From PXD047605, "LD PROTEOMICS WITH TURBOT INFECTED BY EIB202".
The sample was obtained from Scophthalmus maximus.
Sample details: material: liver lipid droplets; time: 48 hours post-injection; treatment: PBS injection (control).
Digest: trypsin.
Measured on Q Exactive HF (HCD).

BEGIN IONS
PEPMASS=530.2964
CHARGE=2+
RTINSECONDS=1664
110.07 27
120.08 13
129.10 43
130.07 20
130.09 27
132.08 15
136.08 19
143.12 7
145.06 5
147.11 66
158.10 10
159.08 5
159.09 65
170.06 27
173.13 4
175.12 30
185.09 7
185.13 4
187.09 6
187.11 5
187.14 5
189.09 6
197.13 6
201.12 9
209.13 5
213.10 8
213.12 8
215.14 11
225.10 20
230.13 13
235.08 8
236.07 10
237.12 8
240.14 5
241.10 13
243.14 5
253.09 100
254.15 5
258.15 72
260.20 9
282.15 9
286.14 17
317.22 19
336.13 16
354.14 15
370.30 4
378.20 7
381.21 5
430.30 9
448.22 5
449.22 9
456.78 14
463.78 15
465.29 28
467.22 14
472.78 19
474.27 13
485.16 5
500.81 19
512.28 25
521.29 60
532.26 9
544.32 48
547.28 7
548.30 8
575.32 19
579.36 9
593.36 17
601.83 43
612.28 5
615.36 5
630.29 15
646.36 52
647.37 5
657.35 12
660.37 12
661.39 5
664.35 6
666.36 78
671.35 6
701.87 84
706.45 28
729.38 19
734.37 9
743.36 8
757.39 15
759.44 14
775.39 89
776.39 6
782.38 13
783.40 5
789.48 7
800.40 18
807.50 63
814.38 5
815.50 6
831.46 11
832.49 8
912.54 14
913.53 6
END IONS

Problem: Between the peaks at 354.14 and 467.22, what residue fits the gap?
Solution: With a residue mass of 113.08, leucine or isoleucine (L/I) matches the gap of 113.08.

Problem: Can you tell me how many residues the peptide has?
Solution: It has 9 residues.

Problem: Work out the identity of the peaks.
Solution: 110.07 = H immonium; 129.10 = y1-18; 130.09 = y1-17; 136.08 = Y immonium; 147.11 = y1; 225.10 = a2; 235.08 = b2-18; 253.09 = b2; 260.20 = y2; 317.22 = y3; 336.13 = b3-18; 354.14 = b3; 378.20 = internal TLY; 430.30 = y4; 449.22 = b4-18; 463.78 = y8-18^2+; 467.22 = b4; 472.78 = y8^2+; 521.29 = precursor-18^2+; 593.36 = y5; 612.28 = b5-18; 630.29 = b5; 706.45 = y6; 743.36 = b6; 782.38 = b7-18; 789.48 = y7-18; 800.40 = b7; 807.50 = y7

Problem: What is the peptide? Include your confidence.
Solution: DHTLYIGIK
Reliability: 99%
Could also be: none found

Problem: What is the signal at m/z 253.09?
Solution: m/z 253.09 is labelled b2, which refers to the first 2 residues (DH), charge 1+.

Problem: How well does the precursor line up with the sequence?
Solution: With a calculated m/z of 530.2953, the error comes to +2.1 ppm.

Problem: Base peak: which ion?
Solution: The peak at m/z 253.09 comes from b2, that is, the first 2 residues (DH), charge 1+.